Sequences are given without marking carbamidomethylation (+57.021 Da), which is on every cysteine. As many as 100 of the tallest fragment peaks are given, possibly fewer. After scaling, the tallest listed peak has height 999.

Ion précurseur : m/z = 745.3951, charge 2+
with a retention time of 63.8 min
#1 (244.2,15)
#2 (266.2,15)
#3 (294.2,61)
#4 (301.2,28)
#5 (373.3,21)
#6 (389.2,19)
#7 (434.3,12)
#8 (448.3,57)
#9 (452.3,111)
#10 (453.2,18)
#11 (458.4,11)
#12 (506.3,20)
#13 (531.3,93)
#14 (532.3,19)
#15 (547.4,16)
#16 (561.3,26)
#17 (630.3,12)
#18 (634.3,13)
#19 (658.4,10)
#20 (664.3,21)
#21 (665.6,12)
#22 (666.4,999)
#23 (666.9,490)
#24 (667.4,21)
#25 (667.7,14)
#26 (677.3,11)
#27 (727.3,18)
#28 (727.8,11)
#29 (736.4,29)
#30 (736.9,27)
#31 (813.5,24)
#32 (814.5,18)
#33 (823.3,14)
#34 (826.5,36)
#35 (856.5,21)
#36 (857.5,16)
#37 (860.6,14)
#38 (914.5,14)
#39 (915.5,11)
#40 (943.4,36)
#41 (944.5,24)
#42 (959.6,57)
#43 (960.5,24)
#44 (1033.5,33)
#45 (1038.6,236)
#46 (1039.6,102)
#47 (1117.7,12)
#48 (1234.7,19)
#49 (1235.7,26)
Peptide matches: {"SAPPVPDPVVPSEAK": 0.99}
Elemental formula: C67H108N16O22; Precursor error: -4.5 ppm; Matched intensity: 58%; Backbone bonds with an ion: 4 of 14
Annotated peaks:
- 666.4: y(13)(2+)
- 1038.6: y(10)
- 452.3: b(5)
- 1039.6: y(10) M+1
- 531.3: y(5) or b(6)-H2O
- 959.6: b(10)
- 826.5: y(8)
- 736.4: prec-H2O(2+)
- 960.5: b(10) M+1
- 664.3: b(7)
- 453.2: b(5) M+1

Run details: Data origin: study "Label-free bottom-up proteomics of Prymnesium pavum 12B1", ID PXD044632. This sample is of Prymnesium parvum origin. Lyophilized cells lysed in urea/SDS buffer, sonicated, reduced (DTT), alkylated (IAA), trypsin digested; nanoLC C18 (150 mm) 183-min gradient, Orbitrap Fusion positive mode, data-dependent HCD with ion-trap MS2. Sample conditions: strain: 12B1; material: lyophilized cell pellet; extract: tryptic peptides (urea/SDS lysate). Cleaved with trypsin. Data were collected with CID fragmentation on Orbitrap Fusion. MS2 resolution: low (0.5 m/z tolerance).